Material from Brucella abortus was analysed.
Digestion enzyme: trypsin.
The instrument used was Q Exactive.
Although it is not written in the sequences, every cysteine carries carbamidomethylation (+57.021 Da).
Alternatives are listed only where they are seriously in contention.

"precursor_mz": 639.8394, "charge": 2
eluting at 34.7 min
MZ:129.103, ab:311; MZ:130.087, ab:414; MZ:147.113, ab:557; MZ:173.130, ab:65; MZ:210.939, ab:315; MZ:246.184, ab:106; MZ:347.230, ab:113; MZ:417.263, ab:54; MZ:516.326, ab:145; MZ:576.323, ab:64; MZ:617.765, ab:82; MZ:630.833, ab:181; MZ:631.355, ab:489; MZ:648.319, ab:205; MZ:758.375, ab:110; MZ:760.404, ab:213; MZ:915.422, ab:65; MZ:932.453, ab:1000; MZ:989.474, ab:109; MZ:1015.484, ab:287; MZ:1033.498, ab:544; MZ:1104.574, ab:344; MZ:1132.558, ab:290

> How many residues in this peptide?
11 amino acid residues.

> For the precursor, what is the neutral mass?
It comes to 1277.664 Da, via (m/z − 1.00728) × 2.

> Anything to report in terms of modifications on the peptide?
No, there is none to report.

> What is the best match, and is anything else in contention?
RLFVDEGDTVK
Estimated confidence: confident, 99%

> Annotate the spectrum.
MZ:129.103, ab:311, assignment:y1-18; MZ:130.087, ab:414, assignment:y1-17; MZ:147.113, ab:557, assignment:y1; MZ:173.130, ab:65, assignment:?; MZ:210.939, ab:315, assignment:?; MZ:246.184, ab:106, assignment:y2; MZ:347.230, ab:113, assignment:y3; MZ:417.263, ab:54, assignment:b3; MZ:516.326, ab:145, assignment:b4; MZ:576.323, ab:64, assignment:?; MZ:617.765, ab:82, assignment:?; MZ:630.833, ab:181, assignment:precursor-18(2+); MZ:631.355, ab:489, assignment:b5; MZ:648.319, ab:205, assignment:y6; MZ:758.375, ab:110, assignment:?; MZ:760.404, ab:213, assignment:b6; MZ:915.422, ab:65, assignment:b8-17; MZ:932.453, ab:1000, assignment:b8; MZ:989.474, ab:109, assignment:?; MZ:1015.484, ab:287, assignment:b9-18; MZ:1033.498, ab:544, assignment:b9; MZ:1104.574, ab:344, assignment:y10-18; MZ:1132.558, ab:290, assignment:b10

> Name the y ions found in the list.
y1, y2, y3 and y6.

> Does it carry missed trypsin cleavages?
1 found, after R1.

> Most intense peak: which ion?
The ion b8 accounts for m/z 932.453: the first 8 residues (RLFVDEGD), charge 1+.

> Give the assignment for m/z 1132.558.
The peak at m/z 1132.558 is the ion b10, which here means the first 10 residues (RLFVDEGDTV), charge 1+.